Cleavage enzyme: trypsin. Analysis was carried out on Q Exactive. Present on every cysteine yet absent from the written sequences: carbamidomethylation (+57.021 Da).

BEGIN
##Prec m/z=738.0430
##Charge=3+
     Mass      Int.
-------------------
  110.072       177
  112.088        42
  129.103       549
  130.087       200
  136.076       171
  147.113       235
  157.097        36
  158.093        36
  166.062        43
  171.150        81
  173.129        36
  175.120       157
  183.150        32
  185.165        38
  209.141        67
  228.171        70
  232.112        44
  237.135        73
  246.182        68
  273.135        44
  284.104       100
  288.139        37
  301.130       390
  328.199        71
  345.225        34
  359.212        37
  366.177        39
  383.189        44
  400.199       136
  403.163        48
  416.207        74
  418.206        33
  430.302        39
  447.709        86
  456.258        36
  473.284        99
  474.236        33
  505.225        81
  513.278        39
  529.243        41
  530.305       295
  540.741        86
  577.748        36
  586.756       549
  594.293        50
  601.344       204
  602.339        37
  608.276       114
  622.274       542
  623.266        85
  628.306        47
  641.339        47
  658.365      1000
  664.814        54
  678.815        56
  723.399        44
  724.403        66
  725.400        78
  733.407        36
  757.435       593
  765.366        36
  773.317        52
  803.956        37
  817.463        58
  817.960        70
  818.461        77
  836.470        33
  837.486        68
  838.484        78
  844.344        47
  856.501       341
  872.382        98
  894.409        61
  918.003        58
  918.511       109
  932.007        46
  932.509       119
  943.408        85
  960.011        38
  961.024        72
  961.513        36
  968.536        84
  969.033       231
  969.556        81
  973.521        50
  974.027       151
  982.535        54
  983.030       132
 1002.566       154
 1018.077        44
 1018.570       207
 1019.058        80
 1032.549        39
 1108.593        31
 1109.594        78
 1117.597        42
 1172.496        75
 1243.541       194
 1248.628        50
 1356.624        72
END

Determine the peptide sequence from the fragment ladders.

With m/z 738.0430 and charge 3+, the precursor has a neutral mass of 2211.107 Da.

y series, read from the C-terminus, starting from water plus a proton (19.018):
y1 175.120: +156.102 = R
y3 345.225: +170.105 = a mass that would fit A + V, or G + L/I
y? 473.284: +128.059 = a mass that would fit Q, or A + G
y? 530.305: +57.021 = G
y? 601.344: +71.039 = A
y? 658.365: +57.021 = G
y? 757.435: +99.070 = V
y? 856.501: +99.066 = V
How far from the last y ion to MH+? 1355.61 = unidentified residues

b series read N-terminus first; origin at a proton (1.007):
b2 301.130: +300.123 = a mass that would fit H + Y, or N + W
b3 400.199: +99.069 = V
b4 513.278: +113.079 = L/I
b5 628.306: +115.028 = D
b6 765.366: +137.060 = H
b7 894.409: +129.043 = E
b9 1172.496: +278.087 = a mass that would fit D + Y, or M + M(+15.99)
b10 1243.541: +71.045 = A
b11 1356.624: +113.083 = L/I

Result: <gap 300.123>VLDHE<gap 278.087>ALVVGAG<gap 128.059><gap 170.105>R, incomplete where a mass is shown. L stands for leucine or isoleucine, which have the same mass.

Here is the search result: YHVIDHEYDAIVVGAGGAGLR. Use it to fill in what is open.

The gap of 300.123 is YH, calculated 300.122.
The gap of 278.087 is YD, calculated 278.090.
The gap of 128.059 is GA, calculated 128.059.
The gap of 170.105 is GL, calculated 170.106.
Total: 2211.107 Da calculated, 2211.107 Da from the precursor.

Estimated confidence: confident, 99%
Matched peaks:
- imm H, 110.07
- imm R-NH3, 112.09
- internal-VG-CO, 129.10
- imm Y, 136.08
- internal-VG, 157.10
- y1-NH3, 158.09
- y1, 175.12
- internal-HV-CO, 209.14
- internal-HV, 237.14
- a2, 273.14
- b2, 301.13
- y3-NH3, 328.20
- y3, 345.23
- internal-IDH, 366.18
- b6(2+), 383.19
- b3, 400.20
- b7(2+), 447.71
- y5-NH3, 456.26
- y5, 473.28
- b4, 513.28
- b8(2+), 529.24
- y6, 530.31
- b9-H2O(2+), 577.75
- b9(2+), 586.76
- y7, 601.34
- b10(2+), 622.27
- b5, 628.31
- y8-NH3, 641.34
- y8, 658.37
- b11(2+), 678.82
- y9, 757.44
- b6, 765.37
- y10, 856.50
- b7, 894.41
- b9, 1172.50
- b10, 1243.54
- b11, 1356.62